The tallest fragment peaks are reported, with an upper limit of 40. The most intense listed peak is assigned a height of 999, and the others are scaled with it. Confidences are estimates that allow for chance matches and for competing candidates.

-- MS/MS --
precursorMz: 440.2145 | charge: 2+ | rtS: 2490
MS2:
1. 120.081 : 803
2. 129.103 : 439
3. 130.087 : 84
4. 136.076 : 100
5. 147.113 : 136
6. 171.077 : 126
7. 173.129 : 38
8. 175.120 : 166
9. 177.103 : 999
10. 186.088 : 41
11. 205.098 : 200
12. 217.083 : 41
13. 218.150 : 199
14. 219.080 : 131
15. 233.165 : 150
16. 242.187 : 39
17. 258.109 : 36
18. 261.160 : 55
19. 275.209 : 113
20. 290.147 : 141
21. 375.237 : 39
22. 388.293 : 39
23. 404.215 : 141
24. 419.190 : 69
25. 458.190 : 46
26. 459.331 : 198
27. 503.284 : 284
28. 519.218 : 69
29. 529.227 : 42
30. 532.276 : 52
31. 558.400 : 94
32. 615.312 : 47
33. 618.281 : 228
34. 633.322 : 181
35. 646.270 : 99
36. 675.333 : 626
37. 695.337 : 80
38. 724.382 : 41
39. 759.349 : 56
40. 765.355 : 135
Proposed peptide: GFGDVGEAK
Certainty: very high
Theoretical neutral mass: 878.4134 Da
Precursor error: +1.2 ppm
Explained intensity: 61%
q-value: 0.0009
Protein match: Ubiquitin-associated protein 2-like (UBAP2L, Q14157)
Protein positions: 345-353
Order taken from the database: G1-F2, G3-D4, G6-E7
Marked peaks: 120.08 is imm(F), 129.10 is y1-H2O, 130.09 is y1-NH3, 147.11 is y1, 177.10 is a2, 205.10 is b2, 218.15 is y2, 258.11 is int GEA, 404.22 is y4, 419.19 is int FGDV, 503.28 is y5, 675.33 is y7

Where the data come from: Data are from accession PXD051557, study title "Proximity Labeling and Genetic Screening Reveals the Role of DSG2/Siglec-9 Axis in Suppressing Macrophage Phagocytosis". The origin of the sample is Homo sapiens. The study seeks cell-surface ligands of the immunosuppressive receptor Siglec-9 on A375 melanoma cells by APEX2 proximity labeling with a dimeric Siglec-9–APEX2–Fc bait, compared with a sialic acid-binding-deficient mutant bait, followed by streptavidin enrichment and label-free proteomics. Hits were cross-checked with CRISPR knockout screening, identifying DSG2 as a key ligand. Experimental condition: strain: A375 melanoma cell line; material: cells; extract: streptavidin enrichment of biotinylated proteins. The protein sample was treated with trypsin for digestion. Data were collected with HCD fragmentation on Q Exactive.